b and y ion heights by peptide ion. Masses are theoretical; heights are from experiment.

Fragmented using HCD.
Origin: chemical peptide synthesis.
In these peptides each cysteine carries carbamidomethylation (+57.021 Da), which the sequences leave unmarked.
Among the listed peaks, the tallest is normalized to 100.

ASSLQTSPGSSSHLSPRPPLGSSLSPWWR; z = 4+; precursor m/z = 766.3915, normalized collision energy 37
159.08 ... 21 (b2), 175.12 ... 46 (y1), 246.11 ... 13 (b3), 359.19 ... 9 (b4), 366.18 ... 10 (y5++), 643.34 ... 7 (y11++), 644.33 ... 19 (y4), 658.35 ... 6 (y17+++), 663.34 ... 6 (b20+++), 691.86 ... 12 (y12++)
714.34 ... 9 (b15++), 731.36 ... 15 (y5), 740.37 ... 8 (b23+++), 764.39 ... 18 (y21+++), 796.75 ... 100 (y22+++), 818.44 ... 58 (y14++), 825.76 ... 17 (y23+++), 844.45 ... 9 (y6), 861.96 ... 97 (y15++), 918.50 ... 62 (y16++)
963.48 ... 10 (b28+++), 987.03 ... 43 (y17++), 1030.54 ... 26 (y18++), 1074.06 ... 26 (y19++), 1117.58 ... 13 (y20++), 1146.09 ... 23 (y21++), 1188.62 ... 7 (y10), 1194.61 ... 67 (y22++), 1238.13 ... 16 (y23++), 1382.72 ... 16 (y12)

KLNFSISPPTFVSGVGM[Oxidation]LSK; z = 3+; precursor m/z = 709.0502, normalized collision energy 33
147.11 ... 7 (y1), 234.14 ... 12 (y2), 242.19 ... 1 (b2), 325.68 ... 1 (y6++), 347.23 ... 12 (y3), 356.23 ... 2 (b3), 395.73 ... 3 (b7++), 397.71 ... 1 (y8++), 447.24 ... 1 (y9++), 492.78 ... 3 (b9++)
494.26 ... 6 (y4), 503.30 ... 7 (b4), 543.30 ... 4 (b10++), 551.29 ... 32 (y5), 590.33 ... 11 (b5), 616.84 ... 3 (b11++), 619.83 ... 3 (y12++), 650.35 ... 13 (y6), 668.35 ... 30 (y13++), 703.41 ... 21 (b6)
707.38 ... 43 (y7), 790.45 ... 66 (b7), 794.41 ... 100 (y8), 887.50 ... 6 (b8), 893.48 ... 26 (y9), 1040.54 ... 10 (y10), 1085.60 ... 21 (b10), 1141.59 ... 6 (y11), 1232.67 ... 19 (b11), 1238.64 ... 7 (y12)

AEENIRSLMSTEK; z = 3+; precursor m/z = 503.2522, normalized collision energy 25
147.11 ... 6 (y1), 201.09 ... 21 (b2), 357.18 ... 1 (b6++), 464.24 ... 4 (y4), 476.25 ... 6 (y8++), 532.79 ... 6 (y9++), 589.81 ... 16 (y10++), 595.28 ... 7 (y5), 616.80 ... 1 (b11++), 654.33 ... 100 (y11++)
718.86 ... 26 (y12++)

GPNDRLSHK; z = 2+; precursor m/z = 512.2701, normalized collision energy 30
147.11 ... 77 (y1), 155.08 ... 6 (b2), 284.17 ... 19 (y2), 371.20 ... 5 (y3), 384.15 ... 14 (b4), 439.22 ... 72 (b8++), 483.76 ... 23 (y8++), 540.25 ... 11 (b5), 640.39 ... 17 (y5), 653.34 ... 14 (b6)
740.37 ... 46 (b7), 755.42 ... 4 (y6), 869.46 ... 16 (y7), 877.43 ... 100 (b8)

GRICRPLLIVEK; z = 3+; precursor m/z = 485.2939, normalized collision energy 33
147.11 ... 65 (y1), 276.16 ... 7 (y2), 322.18 ... 16 (b5++), 375.22 ... 6 (y3), 427.24 ... 8 (b7++), 483.79 ... 52 (b8++), 540.33 ... 100 (b9++), 589.86 ... 73 (b10++), 643.35 ... 4 (b5), 654.38 ... 92 (b11++)

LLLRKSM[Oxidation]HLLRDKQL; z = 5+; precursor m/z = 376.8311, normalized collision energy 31
132.10 ... 100 (y1), 227.18 ... 16 (b2), 386.74 ... 39 (y6++), 443.28 ... 38 (y7++), 498.29 ... 60 (b8++), 498.30 ... 60 (b12+++), 511.81 ... 29 (y8++), 514.30 ... 53 (y12+++), 551.99 ... 90 (y13+++), 659.38 ... 39 (y5)
772.47 ... 27 (y6)

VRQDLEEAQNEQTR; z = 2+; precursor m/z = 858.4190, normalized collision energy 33
175.12 ... 36 (y1), 256.18 ... 22 (b2), 276.17 ... 9 (y2), 384.24 ... 9 (b3), 404.23 ... 31 (y3), 435.72 ... 2 (b7++), 471.24 ... 2 (b8++), 499.26 ... 100 (b4), 533.27 ... 10 (y4), 535.27 ... 1 (b9++)
592.29 ... 3 (b10++), 612.35 ... 12 (b5), 647.31 ... 14 (y5), 656.81 ... 5 (b11++), 741.39 ... 33 (b6), 771.36 ... 1 (b13++), 775.37 ... 15 (y6), 808.88 ... 8 (y13++), 846.41 ... 52 (y7), 870.43 ... 39 (b7)
941.47 ... 16 (b8), 975.45 ... 44 (y8), 1069.53 ... 16 (b9), 1104.49 ... 26 (y9), 1183.57 ... 10 (b10), 1217.58 ... 74 (y10), 1312.61 ... 27 (b11), 1332.60 ... 19 (y11), 1440.67 ... 10 (b12), 1460.66 ... 25 (y12)
1541.72 ... 7 (b13)

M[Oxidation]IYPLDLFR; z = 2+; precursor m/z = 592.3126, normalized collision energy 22
175.12 ... 2 (y1), 261.13 ... 54 (b2), 322.19 ... 3 (y2), 332.19 ... 1 (y5++), 380.72 ... 6 (y6++), 424.19 ... 53 (b3), 435.27 ... 4 (y3), 462.25 ... 14 (y7++), 521.24 ... 1 (b4), 550.30 ... 3 (y4)
634.33 ... 1 (b5), 663.38 ... 2 (y5), 749.35 ... 2 (b6), 760.44 ... 100 (y6), 862.44 ... 2 (b7), 923.50 ... 75 (y7), 1009.51 ... 1 (b8), 1036.58 ... 3 (y8)